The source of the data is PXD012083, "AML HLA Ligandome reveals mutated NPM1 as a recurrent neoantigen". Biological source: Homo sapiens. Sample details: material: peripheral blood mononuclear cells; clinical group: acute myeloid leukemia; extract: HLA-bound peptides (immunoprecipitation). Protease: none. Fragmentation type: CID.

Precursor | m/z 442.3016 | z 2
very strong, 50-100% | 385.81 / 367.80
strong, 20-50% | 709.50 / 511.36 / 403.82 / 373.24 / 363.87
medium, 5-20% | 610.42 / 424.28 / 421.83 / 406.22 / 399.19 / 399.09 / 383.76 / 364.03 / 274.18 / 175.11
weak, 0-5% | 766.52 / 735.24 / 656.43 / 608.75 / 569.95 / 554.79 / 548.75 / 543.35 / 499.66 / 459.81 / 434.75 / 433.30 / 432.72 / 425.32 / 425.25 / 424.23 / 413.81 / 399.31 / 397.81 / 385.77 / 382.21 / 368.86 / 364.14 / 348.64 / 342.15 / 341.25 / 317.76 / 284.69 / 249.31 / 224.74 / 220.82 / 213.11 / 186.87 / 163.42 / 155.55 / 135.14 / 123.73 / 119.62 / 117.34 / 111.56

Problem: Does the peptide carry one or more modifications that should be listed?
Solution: No.

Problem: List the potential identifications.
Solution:
* KVLGIVVGV (99%)

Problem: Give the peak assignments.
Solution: 175.11 -> y2; 274.18 -> y3; 341.25 -> b3; 373.24 -> y4; 383.76 -> b8 2+; 433.30 -> parent-H2O 2+; 511.36 -> b5; 543.35 -> y6; 610.42 -> b6; 656.43 -> y7; 709.50 -> b7; 766.52 -> b8